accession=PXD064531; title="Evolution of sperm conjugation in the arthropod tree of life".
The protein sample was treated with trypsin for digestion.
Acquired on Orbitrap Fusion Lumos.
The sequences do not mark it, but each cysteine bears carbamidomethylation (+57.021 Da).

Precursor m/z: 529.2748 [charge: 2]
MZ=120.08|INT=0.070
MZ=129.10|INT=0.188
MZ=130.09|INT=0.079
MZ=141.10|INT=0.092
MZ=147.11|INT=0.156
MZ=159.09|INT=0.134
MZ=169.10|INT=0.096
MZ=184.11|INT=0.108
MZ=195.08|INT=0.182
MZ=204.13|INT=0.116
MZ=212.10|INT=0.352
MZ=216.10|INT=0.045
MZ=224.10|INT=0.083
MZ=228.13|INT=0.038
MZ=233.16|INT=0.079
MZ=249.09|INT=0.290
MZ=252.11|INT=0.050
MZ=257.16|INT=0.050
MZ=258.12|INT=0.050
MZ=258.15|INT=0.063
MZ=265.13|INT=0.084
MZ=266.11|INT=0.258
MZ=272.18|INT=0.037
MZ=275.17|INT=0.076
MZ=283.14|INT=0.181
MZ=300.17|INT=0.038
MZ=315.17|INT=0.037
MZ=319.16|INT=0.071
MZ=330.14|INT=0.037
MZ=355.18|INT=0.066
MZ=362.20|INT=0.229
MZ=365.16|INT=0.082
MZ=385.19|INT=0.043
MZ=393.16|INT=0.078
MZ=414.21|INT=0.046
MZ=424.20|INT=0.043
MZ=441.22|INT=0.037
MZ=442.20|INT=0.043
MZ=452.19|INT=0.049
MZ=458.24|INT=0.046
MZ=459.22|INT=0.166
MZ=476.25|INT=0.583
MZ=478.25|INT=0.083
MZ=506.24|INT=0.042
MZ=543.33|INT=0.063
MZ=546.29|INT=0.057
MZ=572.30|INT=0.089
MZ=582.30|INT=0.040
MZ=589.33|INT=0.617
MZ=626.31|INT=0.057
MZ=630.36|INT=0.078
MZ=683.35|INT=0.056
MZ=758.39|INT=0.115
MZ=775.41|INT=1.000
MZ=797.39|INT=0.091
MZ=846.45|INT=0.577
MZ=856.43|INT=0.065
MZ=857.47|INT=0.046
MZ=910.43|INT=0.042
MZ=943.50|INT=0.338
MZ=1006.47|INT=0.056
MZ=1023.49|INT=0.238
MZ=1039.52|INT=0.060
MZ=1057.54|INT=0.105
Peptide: NPAWLNSQK
Assignment confidence: secure
Mods: none | Chemical formula: C47H72N14O14 | Explained intensity: 75% | Cleavages seen: 8 of 8 | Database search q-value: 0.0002 | Protein match: Hemocyanin/hexamerin middle domain-containing protein (g.21749, A0A1B6FNL6) | Residues: 255-263 | Measured neutral mass: 1056.535 Da
Fragment assignments: y1+ at 147.11, y2+ at 275.17, y3+ at 362.20, y4+ at 476.25, y5+ at 589.33, y6+ at 775.41, y7+ at 846.45, y8+ at 943.50, b2+ at 212.10, b3+ at 283.14, b5+ at 582.30, y1-H2O+ at 129.10, y1-NH3+ at 130.09, y2-H2O+ at 257.16, y2-NH3+ at 258.15, y4-H2O+ at 458.24, y4-NH3+ at 459.22, y5-NH3+ at 572.30, y6-NH3+ at 758.39, b2-NH3+ at 195.08, b3-H2O+ at 265.13, b3-NH3+ at 266.11, b4-NH3+ at 452.19, a2+ at 184.11, prec+ at 1057.54, internal PA-CO at 141.10, internal PA at 169.10, internal SQ at 216.10, internal LN at 228.13, internal AW at 258.12, internal WL-CO at 272.18, internal WL at 300.17, internal LNS at 315.17, internal NSQ at 330.14, internal PAW at 355.18, internal WLN at 414.21, immonium W at 159.09